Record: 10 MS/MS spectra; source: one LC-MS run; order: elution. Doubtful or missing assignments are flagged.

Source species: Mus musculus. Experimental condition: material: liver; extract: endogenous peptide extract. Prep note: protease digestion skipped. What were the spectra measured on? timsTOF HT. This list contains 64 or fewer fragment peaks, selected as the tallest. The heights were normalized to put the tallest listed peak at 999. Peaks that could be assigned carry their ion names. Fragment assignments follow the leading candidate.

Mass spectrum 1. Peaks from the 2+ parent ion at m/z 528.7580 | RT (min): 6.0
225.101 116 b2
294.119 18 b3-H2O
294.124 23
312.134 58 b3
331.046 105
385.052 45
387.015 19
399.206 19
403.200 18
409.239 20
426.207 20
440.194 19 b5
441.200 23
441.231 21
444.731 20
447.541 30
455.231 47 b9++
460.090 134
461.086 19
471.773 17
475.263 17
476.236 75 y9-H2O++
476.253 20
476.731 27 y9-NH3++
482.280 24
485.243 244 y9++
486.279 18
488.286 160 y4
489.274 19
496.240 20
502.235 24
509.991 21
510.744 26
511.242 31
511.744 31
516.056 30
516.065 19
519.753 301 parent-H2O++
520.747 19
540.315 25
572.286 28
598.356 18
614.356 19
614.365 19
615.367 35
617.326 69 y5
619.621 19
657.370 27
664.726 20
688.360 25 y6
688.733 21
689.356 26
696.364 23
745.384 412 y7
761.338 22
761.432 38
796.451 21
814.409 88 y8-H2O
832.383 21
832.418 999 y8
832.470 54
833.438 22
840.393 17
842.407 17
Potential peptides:
* SHSGAEARLE (prob. 99%)

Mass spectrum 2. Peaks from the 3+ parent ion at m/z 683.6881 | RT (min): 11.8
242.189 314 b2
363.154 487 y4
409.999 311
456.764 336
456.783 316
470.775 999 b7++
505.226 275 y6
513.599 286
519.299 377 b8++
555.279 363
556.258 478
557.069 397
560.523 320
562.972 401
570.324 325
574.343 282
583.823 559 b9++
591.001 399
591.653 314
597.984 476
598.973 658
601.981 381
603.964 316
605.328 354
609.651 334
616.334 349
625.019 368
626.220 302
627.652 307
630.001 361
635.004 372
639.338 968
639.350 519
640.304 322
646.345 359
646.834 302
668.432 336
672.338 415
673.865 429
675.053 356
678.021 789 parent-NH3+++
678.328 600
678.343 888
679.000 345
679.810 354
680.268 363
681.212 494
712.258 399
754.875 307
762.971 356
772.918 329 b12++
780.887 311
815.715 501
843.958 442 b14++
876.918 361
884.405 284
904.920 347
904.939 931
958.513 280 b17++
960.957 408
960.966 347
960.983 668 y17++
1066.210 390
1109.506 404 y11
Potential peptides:
* KLYHRELPESYKAATGAD (prob. 90%)

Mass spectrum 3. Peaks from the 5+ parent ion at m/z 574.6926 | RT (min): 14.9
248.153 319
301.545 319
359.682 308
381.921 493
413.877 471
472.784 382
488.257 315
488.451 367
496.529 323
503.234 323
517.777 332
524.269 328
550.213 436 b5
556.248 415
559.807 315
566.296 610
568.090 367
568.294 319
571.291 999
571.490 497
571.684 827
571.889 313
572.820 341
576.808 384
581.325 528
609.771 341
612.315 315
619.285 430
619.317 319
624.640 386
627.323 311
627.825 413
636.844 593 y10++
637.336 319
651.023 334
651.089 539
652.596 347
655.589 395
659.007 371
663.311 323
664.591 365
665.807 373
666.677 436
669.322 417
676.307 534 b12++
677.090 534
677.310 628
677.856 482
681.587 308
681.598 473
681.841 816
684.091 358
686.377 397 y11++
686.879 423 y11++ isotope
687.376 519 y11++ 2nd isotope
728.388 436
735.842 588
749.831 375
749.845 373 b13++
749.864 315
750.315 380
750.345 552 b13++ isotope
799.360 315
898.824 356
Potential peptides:
* FATDDRREGMTAFVEKRKANFKDH (prob. 60%)

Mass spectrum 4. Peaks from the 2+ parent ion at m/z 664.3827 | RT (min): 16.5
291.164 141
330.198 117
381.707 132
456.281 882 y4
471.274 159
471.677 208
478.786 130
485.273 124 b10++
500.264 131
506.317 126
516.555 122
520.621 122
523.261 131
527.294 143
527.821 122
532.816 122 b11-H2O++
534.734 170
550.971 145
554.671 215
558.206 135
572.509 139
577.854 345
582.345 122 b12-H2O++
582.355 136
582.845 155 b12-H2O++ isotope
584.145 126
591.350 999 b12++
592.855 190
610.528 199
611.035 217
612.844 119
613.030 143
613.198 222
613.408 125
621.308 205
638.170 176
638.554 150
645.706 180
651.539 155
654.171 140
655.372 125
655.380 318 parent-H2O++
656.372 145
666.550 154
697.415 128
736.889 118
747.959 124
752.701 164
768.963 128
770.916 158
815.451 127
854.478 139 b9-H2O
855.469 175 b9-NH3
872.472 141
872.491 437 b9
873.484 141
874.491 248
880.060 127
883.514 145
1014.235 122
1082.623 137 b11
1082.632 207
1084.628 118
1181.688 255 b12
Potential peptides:
* KTADAKASVPLVQ (prob. 90%)

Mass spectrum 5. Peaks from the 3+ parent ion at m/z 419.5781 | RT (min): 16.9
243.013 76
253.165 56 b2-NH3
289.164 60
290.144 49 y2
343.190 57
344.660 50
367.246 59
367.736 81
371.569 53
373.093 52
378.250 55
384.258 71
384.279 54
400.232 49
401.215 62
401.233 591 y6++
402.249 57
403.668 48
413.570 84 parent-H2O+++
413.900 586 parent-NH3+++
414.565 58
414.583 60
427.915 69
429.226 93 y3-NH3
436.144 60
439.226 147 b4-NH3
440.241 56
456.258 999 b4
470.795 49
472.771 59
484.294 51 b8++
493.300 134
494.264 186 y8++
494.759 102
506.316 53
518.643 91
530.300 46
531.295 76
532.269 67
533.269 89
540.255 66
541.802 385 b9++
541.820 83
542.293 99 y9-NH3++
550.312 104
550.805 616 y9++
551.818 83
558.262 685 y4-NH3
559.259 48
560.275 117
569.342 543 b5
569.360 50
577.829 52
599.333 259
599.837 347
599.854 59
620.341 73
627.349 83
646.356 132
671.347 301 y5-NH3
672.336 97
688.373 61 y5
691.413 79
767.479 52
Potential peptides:
* RLADLIERDR (prob. 99%)

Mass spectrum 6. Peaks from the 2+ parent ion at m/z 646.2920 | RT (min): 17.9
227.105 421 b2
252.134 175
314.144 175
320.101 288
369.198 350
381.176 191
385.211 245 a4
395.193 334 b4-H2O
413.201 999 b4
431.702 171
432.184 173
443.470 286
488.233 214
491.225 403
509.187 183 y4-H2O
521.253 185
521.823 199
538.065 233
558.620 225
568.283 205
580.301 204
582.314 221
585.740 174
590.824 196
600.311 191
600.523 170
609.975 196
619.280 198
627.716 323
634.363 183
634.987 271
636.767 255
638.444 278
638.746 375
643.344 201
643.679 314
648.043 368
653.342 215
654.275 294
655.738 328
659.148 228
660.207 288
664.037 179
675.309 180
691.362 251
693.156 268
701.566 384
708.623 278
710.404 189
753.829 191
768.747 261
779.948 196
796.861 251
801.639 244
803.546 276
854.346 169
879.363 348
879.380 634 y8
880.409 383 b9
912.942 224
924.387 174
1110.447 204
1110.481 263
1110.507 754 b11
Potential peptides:
* PEVSPGPTDTEY (prob. 90%)

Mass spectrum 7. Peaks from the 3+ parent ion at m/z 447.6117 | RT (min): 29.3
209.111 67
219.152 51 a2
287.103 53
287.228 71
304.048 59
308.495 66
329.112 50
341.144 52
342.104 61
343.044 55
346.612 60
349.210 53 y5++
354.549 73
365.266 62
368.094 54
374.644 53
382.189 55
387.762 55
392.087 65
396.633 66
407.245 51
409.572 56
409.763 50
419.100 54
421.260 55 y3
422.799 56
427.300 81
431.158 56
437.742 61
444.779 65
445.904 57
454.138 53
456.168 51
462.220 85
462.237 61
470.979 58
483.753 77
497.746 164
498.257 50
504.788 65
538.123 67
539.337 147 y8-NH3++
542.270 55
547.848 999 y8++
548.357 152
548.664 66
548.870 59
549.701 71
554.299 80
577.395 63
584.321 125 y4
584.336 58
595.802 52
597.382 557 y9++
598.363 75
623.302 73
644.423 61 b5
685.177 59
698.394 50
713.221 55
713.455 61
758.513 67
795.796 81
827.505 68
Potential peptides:
* FVLRKLYVFR (prob. 99%)

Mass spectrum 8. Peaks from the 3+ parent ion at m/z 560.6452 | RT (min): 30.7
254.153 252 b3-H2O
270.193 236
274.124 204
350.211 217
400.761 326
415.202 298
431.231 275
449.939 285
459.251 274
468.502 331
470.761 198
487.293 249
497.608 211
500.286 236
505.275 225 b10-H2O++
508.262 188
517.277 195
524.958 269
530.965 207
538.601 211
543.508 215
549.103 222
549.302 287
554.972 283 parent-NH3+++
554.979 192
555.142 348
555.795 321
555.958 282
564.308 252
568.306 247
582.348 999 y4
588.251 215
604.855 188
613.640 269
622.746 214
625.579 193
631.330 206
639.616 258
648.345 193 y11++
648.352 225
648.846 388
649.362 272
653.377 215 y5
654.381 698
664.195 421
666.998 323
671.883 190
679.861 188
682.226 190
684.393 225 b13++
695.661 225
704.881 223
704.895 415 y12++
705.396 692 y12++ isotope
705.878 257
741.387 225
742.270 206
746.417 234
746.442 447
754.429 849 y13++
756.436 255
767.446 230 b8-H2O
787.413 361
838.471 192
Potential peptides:
* ATVLKQGSNQAIRFF (prob. 90%)

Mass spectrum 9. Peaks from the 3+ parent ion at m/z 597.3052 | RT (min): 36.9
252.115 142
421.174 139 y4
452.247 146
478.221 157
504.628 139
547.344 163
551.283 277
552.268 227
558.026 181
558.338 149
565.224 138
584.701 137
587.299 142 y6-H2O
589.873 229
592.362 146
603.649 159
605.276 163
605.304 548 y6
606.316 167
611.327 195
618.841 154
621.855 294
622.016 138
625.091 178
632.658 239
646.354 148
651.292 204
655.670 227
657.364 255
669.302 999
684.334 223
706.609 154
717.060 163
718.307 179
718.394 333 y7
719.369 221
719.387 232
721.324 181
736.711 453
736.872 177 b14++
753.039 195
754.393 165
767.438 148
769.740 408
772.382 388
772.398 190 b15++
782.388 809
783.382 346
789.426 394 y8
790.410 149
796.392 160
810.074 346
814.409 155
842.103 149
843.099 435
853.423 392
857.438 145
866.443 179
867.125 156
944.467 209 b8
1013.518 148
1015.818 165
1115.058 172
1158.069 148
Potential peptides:
* SPDLHTRHGAILACAEV (prob. 80%)

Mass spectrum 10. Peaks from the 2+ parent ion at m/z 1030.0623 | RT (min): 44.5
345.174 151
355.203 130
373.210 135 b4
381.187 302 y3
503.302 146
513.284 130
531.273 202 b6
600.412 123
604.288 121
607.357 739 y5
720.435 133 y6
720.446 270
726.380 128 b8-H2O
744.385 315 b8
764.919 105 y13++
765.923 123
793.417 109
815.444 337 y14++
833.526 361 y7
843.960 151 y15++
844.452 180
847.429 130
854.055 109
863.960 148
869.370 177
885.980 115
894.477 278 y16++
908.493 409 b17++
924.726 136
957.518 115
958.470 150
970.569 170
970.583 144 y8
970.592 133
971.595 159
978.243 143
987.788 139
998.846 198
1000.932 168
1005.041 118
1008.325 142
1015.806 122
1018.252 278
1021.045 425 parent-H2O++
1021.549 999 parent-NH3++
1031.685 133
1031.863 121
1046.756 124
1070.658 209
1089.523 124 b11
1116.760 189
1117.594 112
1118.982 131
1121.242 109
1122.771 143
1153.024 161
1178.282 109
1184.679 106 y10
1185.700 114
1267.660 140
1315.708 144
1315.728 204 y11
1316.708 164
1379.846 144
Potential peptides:
* TGLTGTNVMDVHLLILHPQ (prob. 99%)